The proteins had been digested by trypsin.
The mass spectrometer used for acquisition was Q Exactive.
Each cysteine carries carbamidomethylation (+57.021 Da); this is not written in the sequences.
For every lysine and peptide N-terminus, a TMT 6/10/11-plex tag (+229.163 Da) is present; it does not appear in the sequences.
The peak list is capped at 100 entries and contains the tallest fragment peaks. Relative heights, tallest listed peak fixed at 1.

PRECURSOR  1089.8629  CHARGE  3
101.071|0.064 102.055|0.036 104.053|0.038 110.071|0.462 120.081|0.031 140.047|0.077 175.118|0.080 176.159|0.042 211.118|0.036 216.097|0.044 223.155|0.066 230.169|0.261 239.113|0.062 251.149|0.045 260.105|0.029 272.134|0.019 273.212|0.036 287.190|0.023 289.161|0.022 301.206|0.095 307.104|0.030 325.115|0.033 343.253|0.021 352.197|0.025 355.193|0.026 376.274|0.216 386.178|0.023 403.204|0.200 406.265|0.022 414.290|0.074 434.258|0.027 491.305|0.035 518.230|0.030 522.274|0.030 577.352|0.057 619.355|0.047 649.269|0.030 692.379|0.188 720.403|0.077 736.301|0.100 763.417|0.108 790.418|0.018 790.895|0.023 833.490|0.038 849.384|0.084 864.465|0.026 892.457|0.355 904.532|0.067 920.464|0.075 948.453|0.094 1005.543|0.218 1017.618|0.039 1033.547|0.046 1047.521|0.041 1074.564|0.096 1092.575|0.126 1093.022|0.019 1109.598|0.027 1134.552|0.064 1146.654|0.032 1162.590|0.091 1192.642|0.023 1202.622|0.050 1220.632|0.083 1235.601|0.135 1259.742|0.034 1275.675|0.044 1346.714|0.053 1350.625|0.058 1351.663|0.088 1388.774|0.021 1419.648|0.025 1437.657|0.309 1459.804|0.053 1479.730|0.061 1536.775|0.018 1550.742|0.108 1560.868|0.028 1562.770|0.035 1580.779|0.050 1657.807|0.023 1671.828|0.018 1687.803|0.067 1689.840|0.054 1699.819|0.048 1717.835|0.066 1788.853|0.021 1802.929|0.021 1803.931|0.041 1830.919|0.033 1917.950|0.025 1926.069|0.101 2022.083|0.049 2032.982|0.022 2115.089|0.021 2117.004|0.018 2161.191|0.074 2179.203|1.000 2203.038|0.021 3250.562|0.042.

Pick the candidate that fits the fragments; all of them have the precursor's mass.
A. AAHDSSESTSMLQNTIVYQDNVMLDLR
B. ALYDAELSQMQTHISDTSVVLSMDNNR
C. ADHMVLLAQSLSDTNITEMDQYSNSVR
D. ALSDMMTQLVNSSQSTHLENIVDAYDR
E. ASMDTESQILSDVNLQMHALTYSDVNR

B - ALYDAELSQMQTHISDTSVVLSMDNNR. Matches among the b and y ions: 4 for A, 32 for B, 2 for C, 4 for D and 4 for E.

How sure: 99%
Assigned peaks:
- 101.071: Imm-Q
- 102.055: Imm-E
- 104.053: Imm-M
- 110.071: Imm-H
- 175.118: y1+
- 211.118: TH-CO internal
- 216.097: SQ internal
- 223.155: HI-CO internal
- 230.169: intact tag
- 239.113: TH internal
- 251.149: HI internal
- 260.105: QM internal
- 272.134: y2-NH3+
- 273.212: a1+
- 289.161: y2+
- 301.206: b1+
- 352.197: THI internal
- 386.178: y3-NH3+
- 403.204: y3+
- 414.290: b2+
- 518.230: y4+
- 577.352: b3+
- 649.269: y5+
- 692.379: b4+
- 736.301: y6+
- 763.417: b5+
- 849.384: y7+
- 864.465: a6+
- 892.457: b6+
- 948.453: y8+
- 1005.543: b7+
- 1047.521: y9+
- 1074.564: b8-H2O+
- 1092.575: b8+
- 1134.552: y10+
- 1192.642: a9+
- 1202.622: b9-H2O+
- 1220.632: b9+
- 1235.601: y11+
- 1350.625: y12+
- 1351.663: b10+
- 1419.648: y13-H2O+
- 1437.657: y13+
- 1479.730: b11+
- 1550.742: y14+
- 1562.770: b12-H2O+
- 1580.779: b12+
- 1687.803: y15+
- 1689.840: a13+
- 1699.819: b13-H2O+
- 1717.835: b13+
- 1788.853: y16+
- 1802.929: a14+
- 1803.931: a14+ 13C
- 1830.919: b14+
- 1917.950: b15+
- 2032.982: b16+
- 2117.004: b17-NH3+
- 2203.038: b18-H2O+